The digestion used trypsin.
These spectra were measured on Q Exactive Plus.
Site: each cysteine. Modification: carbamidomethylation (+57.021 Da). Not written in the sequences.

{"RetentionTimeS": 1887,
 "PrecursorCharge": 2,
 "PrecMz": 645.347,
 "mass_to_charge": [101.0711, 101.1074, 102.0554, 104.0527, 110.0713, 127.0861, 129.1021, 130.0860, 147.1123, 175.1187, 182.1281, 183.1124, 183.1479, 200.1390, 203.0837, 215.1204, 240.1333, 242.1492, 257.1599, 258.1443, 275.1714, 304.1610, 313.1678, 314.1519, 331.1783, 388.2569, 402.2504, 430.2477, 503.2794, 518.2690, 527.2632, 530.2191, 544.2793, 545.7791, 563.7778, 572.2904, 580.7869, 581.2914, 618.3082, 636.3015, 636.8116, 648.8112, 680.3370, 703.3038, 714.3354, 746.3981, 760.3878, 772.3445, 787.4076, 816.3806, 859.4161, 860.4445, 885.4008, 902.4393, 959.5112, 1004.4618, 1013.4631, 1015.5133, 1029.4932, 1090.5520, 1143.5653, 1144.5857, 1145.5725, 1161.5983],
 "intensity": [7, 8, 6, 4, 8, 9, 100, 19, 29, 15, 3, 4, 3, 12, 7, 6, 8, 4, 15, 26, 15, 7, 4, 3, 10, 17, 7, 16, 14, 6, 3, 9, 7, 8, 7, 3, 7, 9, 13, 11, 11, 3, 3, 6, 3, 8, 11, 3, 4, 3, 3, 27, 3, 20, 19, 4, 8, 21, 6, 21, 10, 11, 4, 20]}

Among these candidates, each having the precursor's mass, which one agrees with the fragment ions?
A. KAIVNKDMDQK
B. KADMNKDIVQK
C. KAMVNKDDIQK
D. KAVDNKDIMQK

C.

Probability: 0.99
Assignments: 129.1021 y1-18; 147.1123 y1; 860.4445 y7; 258.1443 y2-17; 1090.5520 y9; 1015.5133 b9; 1161.5983 y10; 902.4393 b8; 130.0860 y1-17; 959.5112 y8; 388.2569 y3; 430.2477 b4; 257.1599 y2-18; 275.1714 y2; 503.2794 y4; 618.3082 y5; 200.1390 b2; 1143.5653 b10; 331.1783 b3; 581.2914 y10^2+; 545.7791 y9^2+; 101.1074 a1; 746.3981 y6; 402.2504 a4; 101.0711 Imm-Q; 563.7778 b10-17^2+; 203.0837 internal AM; 787.4076 b7; 183.1124 b2-17; 313.1678 b3-18; 104.0527 Imm-M; 242.1492 internal IQ; 527.2632 b5-17; 182.1281 b2-18; 572.2904 b10^2+; 314.1519 b3-17; 885.4008 b8-17